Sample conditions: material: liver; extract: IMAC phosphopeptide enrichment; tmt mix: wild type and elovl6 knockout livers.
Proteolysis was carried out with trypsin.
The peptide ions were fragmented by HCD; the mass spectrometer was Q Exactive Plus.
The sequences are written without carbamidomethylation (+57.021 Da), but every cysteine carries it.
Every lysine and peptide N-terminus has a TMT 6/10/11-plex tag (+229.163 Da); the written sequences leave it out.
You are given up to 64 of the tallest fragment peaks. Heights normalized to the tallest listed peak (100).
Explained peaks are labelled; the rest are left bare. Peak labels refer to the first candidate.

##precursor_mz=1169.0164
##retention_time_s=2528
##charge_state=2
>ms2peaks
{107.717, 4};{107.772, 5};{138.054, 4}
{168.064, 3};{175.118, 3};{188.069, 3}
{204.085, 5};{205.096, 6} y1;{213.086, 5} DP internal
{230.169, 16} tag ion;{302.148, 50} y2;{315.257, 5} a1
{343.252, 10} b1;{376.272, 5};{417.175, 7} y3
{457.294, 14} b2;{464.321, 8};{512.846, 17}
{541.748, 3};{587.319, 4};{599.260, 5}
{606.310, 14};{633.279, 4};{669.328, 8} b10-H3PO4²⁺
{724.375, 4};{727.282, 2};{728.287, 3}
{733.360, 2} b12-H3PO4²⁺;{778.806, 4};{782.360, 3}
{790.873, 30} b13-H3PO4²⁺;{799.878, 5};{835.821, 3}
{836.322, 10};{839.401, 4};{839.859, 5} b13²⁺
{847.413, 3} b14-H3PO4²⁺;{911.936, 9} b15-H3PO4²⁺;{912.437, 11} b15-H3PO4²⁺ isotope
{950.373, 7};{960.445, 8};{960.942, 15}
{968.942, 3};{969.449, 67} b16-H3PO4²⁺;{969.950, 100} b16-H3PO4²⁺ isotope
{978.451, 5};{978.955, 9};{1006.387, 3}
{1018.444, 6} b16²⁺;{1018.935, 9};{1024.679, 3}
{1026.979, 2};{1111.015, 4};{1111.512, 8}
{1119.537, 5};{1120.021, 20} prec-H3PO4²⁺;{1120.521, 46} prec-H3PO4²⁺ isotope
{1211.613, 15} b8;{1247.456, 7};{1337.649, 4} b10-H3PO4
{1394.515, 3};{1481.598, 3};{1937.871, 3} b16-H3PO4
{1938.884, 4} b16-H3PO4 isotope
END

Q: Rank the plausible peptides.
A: LNPQREEDGS(+79.97)GADLEDPW (confidence 99%)

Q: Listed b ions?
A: b1, b2, b8, b13 and b16.

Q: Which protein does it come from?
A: Protein phosphatase 1B (ppm1ba, Q68FN4), residues 373 to 390.

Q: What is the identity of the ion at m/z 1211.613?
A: m/z 1211.613 corresponds to b8, i.e. the first 8 residues (LNPQREED), charge 1+.